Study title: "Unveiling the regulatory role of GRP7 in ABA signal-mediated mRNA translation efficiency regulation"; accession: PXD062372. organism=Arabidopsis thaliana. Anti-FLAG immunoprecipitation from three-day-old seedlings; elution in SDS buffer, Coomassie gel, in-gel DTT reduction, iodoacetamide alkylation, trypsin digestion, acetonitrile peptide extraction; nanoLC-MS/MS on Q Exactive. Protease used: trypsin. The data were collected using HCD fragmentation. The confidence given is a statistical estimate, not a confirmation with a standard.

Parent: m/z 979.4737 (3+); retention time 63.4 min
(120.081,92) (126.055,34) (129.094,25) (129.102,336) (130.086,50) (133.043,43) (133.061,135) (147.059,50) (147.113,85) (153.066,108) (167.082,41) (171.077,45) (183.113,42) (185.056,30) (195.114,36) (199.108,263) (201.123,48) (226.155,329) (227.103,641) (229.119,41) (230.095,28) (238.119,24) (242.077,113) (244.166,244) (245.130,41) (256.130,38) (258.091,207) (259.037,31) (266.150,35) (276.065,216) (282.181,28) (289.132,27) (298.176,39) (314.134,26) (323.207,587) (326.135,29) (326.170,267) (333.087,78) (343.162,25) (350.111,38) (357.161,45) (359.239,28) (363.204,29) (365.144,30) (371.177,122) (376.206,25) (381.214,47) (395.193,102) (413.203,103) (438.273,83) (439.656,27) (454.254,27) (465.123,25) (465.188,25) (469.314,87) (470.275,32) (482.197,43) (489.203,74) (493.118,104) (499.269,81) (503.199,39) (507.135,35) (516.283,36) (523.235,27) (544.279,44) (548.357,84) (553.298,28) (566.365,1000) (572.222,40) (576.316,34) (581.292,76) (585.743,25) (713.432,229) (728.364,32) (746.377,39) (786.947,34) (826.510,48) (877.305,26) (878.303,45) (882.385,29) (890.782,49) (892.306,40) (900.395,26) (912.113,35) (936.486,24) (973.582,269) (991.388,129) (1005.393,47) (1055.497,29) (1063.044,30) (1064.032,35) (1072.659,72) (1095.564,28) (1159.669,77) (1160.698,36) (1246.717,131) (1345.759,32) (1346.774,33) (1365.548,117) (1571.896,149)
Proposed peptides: {"DC[+57.0215]GC[+57.0215]K[+14.0157]PC[+57.0215]IC[+57.0215]TVPEVSSVFIFPPKPK": "85%", "another sequence or form": "15%"}
Elemental formula: C130H206N32O37S4
Monoisotopic mass: 2935.4105 Da
Precursor mass error: -3.8 ppm
Matched intensity: 56%
Backbone bonds with an ion: 16 of 24
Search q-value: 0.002
Peak labels: immonium F at 120.081, y1-18 at 129.102, y1-17 at 130.086, immonium C(cam) at 133.043, y1 at 147.113, y2-18 at 226.155, y2 at 244.166, b2 at 276.065, internal-TVP at 298.176, internal-PPK at 323.207, internal-VPE at 326.170, b3 at 333.087, internal-PC[+57.0215]I at 371.177, internal-PEVS at 413.203, a4 at 465.123, y4 at 469.314, internal-FPPK at 470.275, b4 at 493.118, b8^2 at 503.199, y5 at 566.365, y6 at 713.432, y7 at 826.510, b7 at 892.306, y8 at 973.582, b8 at 1005.393, y9 at 1072.659, y10 at 1159.669, y11 at 1246.717, b11 at 1365.548, y14 at 1571.896